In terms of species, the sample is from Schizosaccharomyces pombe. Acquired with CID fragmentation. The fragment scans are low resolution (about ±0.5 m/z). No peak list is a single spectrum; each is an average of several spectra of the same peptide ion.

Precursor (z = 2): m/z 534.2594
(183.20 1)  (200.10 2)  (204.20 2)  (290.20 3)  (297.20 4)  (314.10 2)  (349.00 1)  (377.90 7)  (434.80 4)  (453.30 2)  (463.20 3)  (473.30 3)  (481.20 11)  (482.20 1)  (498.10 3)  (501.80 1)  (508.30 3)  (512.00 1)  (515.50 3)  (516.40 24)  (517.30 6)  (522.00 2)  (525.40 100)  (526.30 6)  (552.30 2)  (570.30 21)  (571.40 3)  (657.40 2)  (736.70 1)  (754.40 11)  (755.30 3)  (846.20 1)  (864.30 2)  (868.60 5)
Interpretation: QANPSPPGDGK (prob. 99%)
Elemental formula: C44H70N14O17
Calculated mass: 1066.5043 Da
Bonds covered: 5 of 10
Source protein: GTP-binding protein rhb1 (rhb1, O94363)
Protein's organism: Schizosaccharomyces pombe
Interpreted peaks: 200.10 (b2), 204.20 (y2), 297.20 (b3-NH3), 314.10 (b3), 377.90 (y8++), 434.80 (y9++), 473.30 (y5), 481.20 (b5-NH3), 482.20 (b5-NH3 M+1), 498.10 (b5), 525.40 (prec-H2O++), 552.30 (y6-H2O), 570.30 (y6), 571.40 (y6 M+1), 754.40 (y8), 755.30 (y8 M+1)